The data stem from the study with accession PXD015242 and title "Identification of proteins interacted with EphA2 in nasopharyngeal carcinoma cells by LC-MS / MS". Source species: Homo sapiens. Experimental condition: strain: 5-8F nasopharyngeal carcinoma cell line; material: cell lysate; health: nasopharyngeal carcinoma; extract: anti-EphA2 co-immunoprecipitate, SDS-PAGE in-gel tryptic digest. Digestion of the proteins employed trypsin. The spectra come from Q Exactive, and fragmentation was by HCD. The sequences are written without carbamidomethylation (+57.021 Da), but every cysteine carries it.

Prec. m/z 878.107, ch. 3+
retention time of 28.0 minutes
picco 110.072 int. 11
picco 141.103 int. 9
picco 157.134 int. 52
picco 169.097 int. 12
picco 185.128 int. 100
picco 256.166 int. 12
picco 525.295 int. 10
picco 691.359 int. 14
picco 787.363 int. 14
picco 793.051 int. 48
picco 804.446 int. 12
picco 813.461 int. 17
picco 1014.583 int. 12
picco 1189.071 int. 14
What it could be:
1) ALAPADLM(ox)EHHSGSQGPLLTTGDLGK - 60%
2) something unlisted - 40%
Ions assigned:
picco 110.072 int. 11 "immonium H"
picco 141.103 int. 9 "int AP-CO"
picco 157.134 int. 52 "a2"
picco 169.097 int. 12 "int AP"
picco 185.128 int. 100 "b2"
picco 256.166 int. 12 "b3"
picco 525.295 int. 10 "none"
picco 691.359 int. 14 "y7"
picco 787.363 int. 14 "none"
picco 793.051 int. 48 "y23+++"
picco 804.446 int. 12 "y8"
picco 813.461 int. 17 "none"
picco 1014.583 int. 12 "y10"
picco 1189.071 int. 14 "y23++"